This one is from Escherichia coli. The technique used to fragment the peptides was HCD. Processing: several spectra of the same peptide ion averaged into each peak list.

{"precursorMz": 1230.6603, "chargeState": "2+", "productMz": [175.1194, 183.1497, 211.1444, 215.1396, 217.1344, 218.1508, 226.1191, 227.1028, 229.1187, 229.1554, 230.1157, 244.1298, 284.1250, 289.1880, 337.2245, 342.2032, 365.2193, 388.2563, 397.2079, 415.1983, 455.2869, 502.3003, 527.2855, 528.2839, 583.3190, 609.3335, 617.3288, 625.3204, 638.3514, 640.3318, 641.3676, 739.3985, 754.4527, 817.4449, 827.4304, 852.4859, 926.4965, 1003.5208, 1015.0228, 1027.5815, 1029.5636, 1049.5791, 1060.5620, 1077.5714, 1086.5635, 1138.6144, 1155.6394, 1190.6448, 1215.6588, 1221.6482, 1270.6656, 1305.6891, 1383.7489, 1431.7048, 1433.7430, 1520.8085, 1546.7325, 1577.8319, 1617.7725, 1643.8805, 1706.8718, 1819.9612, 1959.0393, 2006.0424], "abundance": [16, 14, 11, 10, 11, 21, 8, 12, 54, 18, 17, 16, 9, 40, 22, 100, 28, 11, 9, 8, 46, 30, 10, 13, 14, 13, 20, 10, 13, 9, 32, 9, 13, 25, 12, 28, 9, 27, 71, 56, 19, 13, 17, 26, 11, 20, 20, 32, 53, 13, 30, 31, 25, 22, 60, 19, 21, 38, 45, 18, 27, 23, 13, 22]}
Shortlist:
1. DLLIWLEGHLDQPLSLDNVAAK: 99%
Modifications: none
Chemical formula: C112H178N28O34
Calculated mass: 2459.3060 Da
Bond coverage: 17 of 21
Protein match: Right origin-binding protein (rob, P0ACI0)
Organism: Escherichia coli
Order not shown by the fragments: D1-L2, P13-L14, S15-L16, A21-K22
Interpreted peaks:
* 183.1497 = int(PL-CO)
* 211.1444 = int(PL)
* 218.1508 = y2
* 226.1191 = int(QP)
* 229.1187 = b2
* 289.1880 = y3
* 342.2032 = b3
* 388.2563 = y4
* 455.2869 = b4
* 502.3003 = y5
* 617.3288 = y6
* 640.3318 = int(PLSLDN)
* 641.3676 = b5
* 754.4527 = b6
* 817.4449 = y8
* 1003.5208 = y18++
* 1027.5815 = y10
* 1049.5791 = a9
* 1077.5714 = b9
* 1086.5635 = b19++
* 1138.6144 = y11-NH3
* 1155.6394 = y11
* 1221.6482 = prec-H2O++
* 1270.6656 = y12
* 1305.6891 = b11
* 1383.7489 = y13
* 1433.7430 = b12
* 1520.8085 = y14
* 1577.8319 = y15
* 1643.8805 = b14
* 1706.8718 = y16
* 1819.9612 = y17
* 1959.0393 = b17
* 2006.0424 = y18